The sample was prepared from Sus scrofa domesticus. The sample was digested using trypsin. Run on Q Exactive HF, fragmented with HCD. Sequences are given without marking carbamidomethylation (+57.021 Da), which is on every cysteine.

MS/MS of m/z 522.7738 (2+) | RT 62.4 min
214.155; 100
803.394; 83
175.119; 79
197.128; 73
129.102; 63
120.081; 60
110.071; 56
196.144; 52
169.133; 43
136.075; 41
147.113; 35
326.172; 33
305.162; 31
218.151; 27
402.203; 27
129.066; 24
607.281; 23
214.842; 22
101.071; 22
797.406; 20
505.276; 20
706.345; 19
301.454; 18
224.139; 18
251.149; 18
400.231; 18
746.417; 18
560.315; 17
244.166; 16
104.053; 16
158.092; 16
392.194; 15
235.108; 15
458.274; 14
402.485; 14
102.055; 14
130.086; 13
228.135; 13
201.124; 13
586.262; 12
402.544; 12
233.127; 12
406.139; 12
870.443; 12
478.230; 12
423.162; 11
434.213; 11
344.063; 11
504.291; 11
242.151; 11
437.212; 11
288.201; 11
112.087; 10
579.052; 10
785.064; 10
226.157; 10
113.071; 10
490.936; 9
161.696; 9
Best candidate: QIPVEMEAK (99%)
Mods: none
Chemical formula: C45H77N11O15S
Calculated monoisotopic mass: 1043.5321 Da
Explained intensity: 37%
Cleavages seen: 6 of 8
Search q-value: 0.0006
Neutral mass: 1043.533 Da
Residues whose order the peaks leave open: Q1-I2, M6-E7
Assignments: 101.071 is a1, 102.055 is immonium E, 104.053 is immonium M, 129.102 is y1-H2O, 130.086 is y1-NH3, 147.113 is y1, 201.124 is y2-NH3, 214.155 is a2, 218.151 is y2, 224.139 is b2-H2O, 242.151 is b2, 326.172 is internal PVE, 402.203 is y7 2+, 478.230 is y4, 607.281 is y5, 706.345 is y6, 803.394 is y7